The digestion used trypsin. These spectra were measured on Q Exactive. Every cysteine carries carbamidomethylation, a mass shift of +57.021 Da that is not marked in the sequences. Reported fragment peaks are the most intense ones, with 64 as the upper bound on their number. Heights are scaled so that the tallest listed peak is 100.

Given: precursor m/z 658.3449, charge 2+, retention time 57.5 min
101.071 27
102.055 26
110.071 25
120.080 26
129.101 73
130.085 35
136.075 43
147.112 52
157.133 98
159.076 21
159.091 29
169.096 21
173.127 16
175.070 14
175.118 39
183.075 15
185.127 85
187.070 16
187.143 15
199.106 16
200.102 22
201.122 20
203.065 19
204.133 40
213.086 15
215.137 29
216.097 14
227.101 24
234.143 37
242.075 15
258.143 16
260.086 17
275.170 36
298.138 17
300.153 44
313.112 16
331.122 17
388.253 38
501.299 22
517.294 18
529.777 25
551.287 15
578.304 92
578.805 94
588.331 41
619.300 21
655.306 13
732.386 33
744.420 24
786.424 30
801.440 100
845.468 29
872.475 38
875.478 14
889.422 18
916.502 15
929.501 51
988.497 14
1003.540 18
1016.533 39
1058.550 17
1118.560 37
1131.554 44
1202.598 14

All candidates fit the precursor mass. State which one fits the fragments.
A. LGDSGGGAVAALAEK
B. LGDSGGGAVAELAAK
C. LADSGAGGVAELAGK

C, i.e. LADSGAGGVAELAGK.

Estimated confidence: near certain, 99%
Peaks accounted for: 147.112 (y1+), 204.133 (y2+), 275.170 (y3+), 388.253 (y4+), 517.294 (y5+), 588.331 (y6+), 744.420 (y8+), 801.440 (y9+), 872.475 (y10+), 929.501 (y11+), 1016.533 (y12+), 1131.554 (y13+), 1202.598 (y14+), 185.127 (b2+), 300.153 (b3+), 129.101 (y1-H2O+), 130.085 (y1-NH3+), 258.143 (y3-NH3+), 157.133 (a2+), 159.076 (int. AD-CO), 175.070 (int. DS-CO), 187.070 (int. AD), 203.065 (int. DS), 216.097 (int. SGA), 242.075 (int. DSG-H2O), 260.086 (int. DSG), 331.122 (int. ADSG), 102.055 (immonium E)